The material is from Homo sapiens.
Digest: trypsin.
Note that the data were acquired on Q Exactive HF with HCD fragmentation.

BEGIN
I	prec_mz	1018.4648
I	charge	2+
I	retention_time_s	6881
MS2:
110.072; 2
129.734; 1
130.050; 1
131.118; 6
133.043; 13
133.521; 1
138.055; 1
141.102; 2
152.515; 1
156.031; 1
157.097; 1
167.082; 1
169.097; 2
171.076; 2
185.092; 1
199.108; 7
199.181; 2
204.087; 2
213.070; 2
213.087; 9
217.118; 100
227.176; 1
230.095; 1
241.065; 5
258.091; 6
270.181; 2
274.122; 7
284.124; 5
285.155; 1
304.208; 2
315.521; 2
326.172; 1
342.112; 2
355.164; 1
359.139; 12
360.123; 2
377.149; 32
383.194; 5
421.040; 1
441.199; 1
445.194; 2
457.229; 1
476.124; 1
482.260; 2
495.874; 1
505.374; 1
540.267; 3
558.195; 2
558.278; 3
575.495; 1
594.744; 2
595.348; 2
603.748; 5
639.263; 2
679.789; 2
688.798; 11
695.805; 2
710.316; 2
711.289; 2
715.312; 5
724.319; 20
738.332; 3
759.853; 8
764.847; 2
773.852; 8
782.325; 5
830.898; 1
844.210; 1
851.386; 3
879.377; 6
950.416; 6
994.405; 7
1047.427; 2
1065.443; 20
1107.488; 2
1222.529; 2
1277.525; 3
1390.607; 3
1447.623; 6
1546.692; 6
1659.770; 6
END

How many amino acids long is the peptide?
Number of residues: 20.

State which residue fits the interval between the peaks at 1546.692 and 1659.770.
The difference is 113.078, which corresponds to leucine or isoleucine (L/I), residue mass 113.084.

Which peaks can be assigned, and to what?
217.118 y2
377.149 y3
1065.443 b11
724.319 b15++
133.043 imm. C(cam)
359.139 y3-H2O
213.087 int(PD)
773.852 b16++
274.122 int(C(cam)L)
199.108 y2-H2O
1659.770 b17
1546.692 b16
879.377 b9
950.416 b10
258.091 int(C(cam)P)
1447.623 b15
284.124 b3
383.194 int(PDLG)
715.312 b15-H2O++
1390.607 b14
851.386 a9
1277.525 b13
482.260 int(PDLGV)
1047.427 b11-H2O
639.263 b13++
110.072 imm. H
270.181 int(LGV)
764.847 b16-H2O++
595.348 int(PDLGVL)
695.805 b14++
169.097 b2
141.102 a2
558.195 int(PDAGGC(cam))
185.092 int(PD-CO)
326.172 int(PDL)
355.164 b4
441.199 int(DPDL)
230.095 int(C(cam)P-CO)
157.097 int(GV)

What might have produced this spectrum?
APDAGGC(cam)LHADPDLGVLC(cam)PT
Match confidence: 99%

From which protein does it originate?
Fibrinogen beta chain (FGB, P02675), residues 89 to 108.

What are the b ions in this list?
b2, b3, b4, b9, b10, b11, b13, b14, b15, b16 and b17.